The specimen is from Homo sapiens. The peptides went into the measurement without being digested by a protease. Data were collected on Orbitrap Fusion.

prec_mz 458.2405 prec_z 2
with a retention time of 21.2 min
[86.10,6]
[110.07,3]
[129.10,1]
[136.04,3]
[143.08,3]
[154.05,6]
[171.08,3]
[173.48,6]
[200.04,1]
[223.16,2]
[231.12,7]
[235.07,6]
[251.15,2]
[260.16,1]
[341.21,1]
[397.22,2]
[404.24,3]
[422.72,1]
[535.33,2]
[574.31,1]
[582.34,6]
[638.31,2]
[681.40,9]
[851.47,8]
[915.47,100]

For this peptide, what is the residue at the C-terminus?
A (alanine).

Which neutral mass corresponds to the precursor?
914.466 Da [(m/z − 1.00728) × 2].

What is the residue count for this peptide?
Residue count: 9.

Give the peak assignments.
{"260.16": "y3", "397.22": "y4", "582.34": "y6", "681.40": "y7", "341.21": "y7^2", "235.07": "b2", "171.08": "b2-CH4SO", "638.31": "b6-H2O", "915.47": "p", "86.10": "L/I immonium", "110.07": "H immonium"}

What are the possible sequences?
SM[Oxidation]VGKHLGA
Chance of being right: 0.99

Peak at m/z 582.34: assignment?
Assignment for m/z 582.34: y6, i.e. the last 6 residues (GKHLGA), charge 1+.